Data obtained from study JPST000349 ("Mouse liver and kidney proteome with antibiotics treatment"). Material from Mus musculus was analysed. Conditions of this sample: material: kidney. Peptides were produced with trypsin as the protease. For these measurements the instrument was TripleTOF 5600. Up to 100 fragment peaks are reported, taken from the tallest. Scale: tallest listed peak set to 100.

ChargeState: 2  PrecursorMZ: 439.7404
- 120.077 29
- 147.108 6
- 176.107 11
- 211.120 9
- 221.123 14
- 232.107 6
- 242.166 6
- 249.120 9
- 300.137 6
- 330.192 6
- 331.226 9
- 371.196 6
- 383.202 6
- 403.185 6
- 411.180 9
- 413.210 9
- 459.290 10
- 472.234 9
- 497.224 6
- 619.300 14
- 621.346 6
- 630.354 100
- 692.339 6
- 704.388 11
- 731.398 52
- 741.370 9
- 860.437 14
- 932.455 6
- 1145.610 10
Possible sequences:
* FTGNQIAK | 90%
Molecular formula: C39H63N11O12 | Share of listed intensity explained: 43% | Bond coverage: 3 of 7 | Source protein: Xylulose kinase (Xylb, Q3TNA1) | Organism: Mus musculus | Neutral mass: 877.466 Da | Residues whose order the peaks leave open: G3-N4, Q5-K8
Annotated peaks: 630.354 y6, 731.398 y7, 459.290 y4, 249.120 b2